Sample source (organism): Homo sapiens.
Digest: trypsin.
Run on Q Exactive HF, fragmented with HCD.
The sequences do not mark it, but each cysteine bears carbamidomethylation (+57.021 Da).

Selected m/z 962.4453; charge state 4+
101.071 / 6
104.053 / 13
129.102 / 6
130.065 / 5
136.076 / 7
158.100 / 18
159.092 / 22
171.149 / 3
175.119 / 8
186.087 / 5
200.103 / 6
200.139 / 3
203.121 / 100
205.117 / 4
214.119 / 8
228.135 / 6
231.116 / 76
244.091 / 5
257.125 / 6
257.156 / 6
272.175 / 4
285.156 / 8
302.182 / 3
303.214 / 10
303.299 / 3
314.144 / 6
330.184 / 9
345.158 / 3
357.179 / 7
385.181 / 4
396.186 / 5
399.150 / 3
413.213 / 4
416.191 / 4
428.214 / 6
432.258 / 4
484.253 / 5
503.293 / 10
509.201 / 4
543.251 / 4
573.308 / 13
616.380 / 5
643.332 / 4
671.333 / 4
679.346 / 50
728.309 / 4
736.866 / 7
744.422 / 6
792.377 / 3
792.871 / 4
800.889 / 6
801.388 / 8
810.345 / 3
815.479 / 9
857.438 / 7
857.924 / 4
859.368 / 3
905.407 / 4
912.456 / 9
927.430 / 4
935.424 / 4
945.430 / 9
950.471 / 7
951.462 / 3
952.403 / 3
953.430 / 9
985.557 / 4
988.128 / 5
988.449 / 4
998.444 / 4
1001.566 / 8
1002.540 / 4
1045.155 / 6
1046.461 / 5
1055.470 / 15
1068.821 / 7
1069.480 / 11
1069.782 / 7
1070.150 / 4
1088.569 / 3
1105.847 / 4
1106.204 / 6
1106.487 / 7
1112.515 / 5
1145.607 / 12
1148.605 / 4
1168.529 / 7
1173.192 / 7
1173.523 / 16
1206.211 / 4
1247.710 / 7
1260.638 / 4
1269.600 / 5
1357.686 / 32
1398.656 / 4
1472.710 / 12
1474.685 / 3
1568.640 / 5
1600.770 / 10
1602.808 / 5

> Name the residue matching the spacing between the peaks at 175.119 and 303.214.
The interval measures 128.095 and matches lysine (K), residue mass 128.095.

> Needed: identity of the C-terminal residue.
Arginine, i.e. R.

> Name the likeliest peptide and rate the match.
{"MVVGGAQAGDAGTYHCTAAEWIQDPDGSWAQIAEKR": "99%"}

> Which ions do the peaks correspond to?
101.071 -> Imm-Q | 104.053 -> Imm-M | 136.076 -> Imm-Y | 159.092 -> Imm-W | 175.119 -> y1+ | 186.087 -> internal GGA | 200.103 -> internal AQ | 203.121 -> a2+ | 214.119 -> internal VGG | 231.116 -> b2+ | 244.091 -> internal QD | 257.125 -> internal GAQ | 285.156 -> internal VGGA | 303.214 -> y2+ | 314.144 -> internal GGAQ | 330.184 -> b3+ | 345.158 -> internal SWA | 357.179 -> internal IQD | 432.258 -> y3+ | 503.293 -> y4+ | 573.308 -> y10++ | 616.380 -> y5+ | 643.332 -> b7+ | 679.346 -> y12++ | 736.866 -> y13++ | 792.377 -> y14-NH3++ | 800.889 -> y14++ | 801.388 -> y14++ isotope | 815.479 -> y7+ | 857.438 -> y15++ | 950.471 -> y16++ | 1001.566 -> y8+ | 1045.155 -> y28+++ | 1068.821 -> y29+++ | 1088.569 -> y9+ | 1145.607 -> y10+ | 1173.192 -> y33+++ | 1173.523 -> y33+++ isotope | 1206.211 -> y34+++ | 1260.638 -> y11+ | 1357.686 -> y12+ | 1472.710 -> y13+ | 1600.770 -> y14+

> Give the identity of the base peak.
The ion at m/z 203.121 is a2+, corresponding to the first 2 residues (MV), charge 1+, minus CO.